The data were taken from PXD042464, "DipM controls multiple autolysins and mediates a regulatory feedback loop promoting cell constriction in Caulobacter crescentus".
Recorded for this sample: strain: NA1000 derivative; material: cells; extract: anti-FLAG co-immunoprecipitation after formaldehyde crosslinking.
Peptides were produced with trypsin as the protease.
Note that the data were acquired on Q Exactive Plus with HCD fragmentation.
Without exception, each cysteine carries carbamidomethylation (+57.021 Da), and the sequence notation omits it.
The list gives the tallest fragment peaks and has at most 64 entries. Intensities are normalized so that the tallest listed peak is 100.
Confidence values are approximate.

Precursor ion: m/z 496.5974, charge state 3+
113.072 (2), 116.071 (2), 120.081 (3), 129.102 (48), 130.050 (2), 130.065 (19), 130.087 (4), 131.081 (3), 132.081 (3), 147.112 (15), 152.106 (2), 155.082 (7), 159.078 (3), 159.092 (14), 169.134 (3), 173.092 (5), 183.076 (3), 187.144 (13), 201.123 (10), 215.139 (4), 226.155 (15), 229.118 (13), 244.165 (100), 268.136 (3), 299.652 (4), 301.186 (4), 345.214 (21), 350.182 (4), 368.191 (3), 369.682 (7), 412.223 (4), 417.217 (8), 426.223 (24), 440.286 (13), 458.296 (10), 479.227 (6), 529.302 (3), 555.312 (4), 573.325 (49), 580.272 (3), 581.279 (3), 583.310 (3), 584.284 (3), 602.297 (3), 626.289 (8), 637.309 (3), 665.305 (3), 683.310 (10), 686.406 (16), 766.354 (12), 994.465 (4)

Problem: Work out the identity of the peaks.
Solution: y1+ +K 147.112; y2+ +P 244.165; y3+ +T 345.214; y4+ +L 458.296; y5+ +D 573.325; y6+ +I 686.406; y1-H2O+ 129.102; y1-NH3+ 130.087; y2-H2O+ 226.155; y4-H2O+ 440.286; y5-H2O+ 555.312; b2-H2O+ 183.076; b5-H2O+ 626.289; b6-H2O+ 683.310; a2+ 173.092; a3+ 301.186; internal GT-CO 131.081; internal GT 159.078; internal TI-CO 187.144; internal ID-CO 201.123; internal TI 215.139; internal ID 229.118; Imm-W 159.092

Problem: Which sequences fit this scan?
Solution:
#1 EAKWEGTIDLTPK	99%

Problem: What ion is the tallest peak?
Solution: The peak at m/z 244.165 is the ion y2+, which here means the last 2 residues (PK), charge 1+.

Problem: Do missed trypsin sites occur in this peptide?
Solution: It contains 1, located after K3.

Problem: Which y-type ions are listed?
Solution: y1, y2, y3, y4, y5 and y6.

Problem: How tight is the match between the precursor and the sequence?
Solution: The m/z should be 496.5962 in theory, so the error is +2.4 ppm.